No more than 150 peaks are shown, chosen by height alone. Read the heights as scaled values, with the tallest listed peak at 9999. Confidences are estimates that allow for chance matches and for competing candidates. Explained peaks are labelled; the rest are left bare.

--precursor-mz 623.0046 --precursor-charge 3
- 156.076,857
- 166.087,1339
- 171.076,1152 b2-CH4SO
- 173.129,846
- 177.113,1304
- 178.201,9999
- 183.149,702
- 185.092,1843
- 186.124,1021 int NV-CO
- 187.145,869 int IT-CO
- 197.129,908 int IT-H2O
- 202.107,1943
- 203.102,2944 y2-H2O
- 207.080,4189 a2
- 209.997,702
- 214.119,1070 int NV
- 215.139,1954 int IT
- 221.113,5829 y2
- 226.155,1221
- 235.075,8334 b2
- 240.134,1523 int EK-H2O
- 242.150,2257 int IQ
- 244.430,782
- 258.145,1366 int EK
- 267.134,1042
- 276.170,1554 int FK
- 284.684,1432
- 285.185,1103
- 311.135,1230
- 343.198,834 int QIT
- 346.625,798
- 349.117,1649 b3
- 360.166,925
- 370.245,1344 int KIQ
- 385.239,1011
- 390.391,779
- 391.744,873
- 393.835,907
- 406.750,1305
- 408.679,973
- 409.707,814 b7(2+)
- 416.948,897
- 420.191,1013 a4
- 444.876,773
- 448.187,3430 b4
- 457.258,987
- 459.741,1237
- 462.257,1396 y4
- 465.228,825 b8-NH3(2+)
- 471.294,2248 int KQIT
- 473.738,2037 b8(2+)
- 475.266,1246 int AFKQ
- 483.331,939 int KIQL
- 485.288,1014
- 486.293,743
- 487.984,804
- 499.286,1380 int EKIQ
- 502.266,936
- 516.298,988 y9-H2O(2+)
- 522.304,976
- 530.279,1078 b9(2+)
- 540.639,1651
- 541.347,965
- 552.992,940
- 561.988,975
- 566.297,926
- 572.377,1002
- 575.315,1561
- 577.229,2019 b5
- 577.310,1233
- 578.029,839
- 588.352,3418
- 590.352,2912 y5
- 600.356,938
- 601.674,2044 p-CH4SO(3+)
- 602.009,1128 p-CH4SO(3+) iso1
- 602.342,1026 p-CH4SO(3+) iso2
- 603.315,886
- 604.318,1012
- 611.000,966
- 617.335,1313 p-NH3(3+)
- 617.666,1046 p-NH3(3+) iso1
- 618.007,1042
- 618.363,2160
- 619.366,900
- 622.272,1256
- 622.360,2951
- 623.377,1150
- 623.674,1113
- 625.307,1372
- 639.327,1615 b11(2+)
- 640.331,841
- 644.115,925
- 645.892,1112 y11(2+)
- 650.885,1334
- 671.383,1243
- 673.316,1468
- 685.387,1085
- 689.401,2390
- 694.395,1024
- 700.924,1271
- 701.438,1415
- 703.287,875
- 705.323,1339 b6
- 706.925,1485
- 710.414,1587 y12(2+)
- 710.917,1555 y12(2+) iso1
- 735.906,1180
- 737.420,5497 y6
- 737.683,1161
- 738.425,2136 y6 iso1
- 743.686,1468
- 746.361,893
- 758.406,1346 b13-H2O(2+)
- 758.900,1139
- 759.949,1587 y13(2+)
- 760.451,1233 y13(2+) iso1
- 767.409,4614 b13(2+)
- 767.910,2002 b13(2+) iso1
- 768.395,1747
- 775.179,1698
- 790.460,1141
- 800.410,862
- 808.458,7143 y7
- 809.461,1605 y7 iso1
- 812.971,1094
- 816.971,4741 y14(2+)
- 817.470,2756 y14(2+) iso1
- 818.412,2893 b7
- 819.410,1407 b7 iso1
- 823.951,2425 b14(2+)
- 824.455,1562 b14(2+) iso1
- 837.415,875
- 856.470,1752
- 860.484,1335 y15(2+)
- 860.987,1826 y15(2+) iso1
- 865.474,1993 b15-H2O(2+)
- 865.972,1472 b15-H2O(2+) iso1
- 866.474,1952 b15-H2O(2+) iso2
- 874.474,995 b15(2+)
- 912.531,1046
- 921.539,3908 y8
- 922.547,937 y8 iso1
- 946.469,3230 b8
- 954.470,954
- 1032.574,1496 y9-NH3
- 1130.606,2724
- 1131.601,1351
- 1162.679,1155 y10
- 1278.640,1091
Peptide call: M[Oxidation]SNVEKIQLAFKQITT - secure, 99%
Modified residues: oxidation on M1
Share of listed intensity explained: 56%
Bond coverage: 15 of 15
Protein's organism: Physcomitrium patens
Residues the ladder does not order: none

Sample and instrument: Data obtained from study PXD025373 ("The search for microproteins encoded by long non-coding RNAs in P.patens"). The sample was taken from Physcomitrium patens. Sample details: material: gametophore; extract: endogenous peptides. These are peptides measured without any protease digest. The instrument was Q Exactive HF, and the fragmentation method was HCD.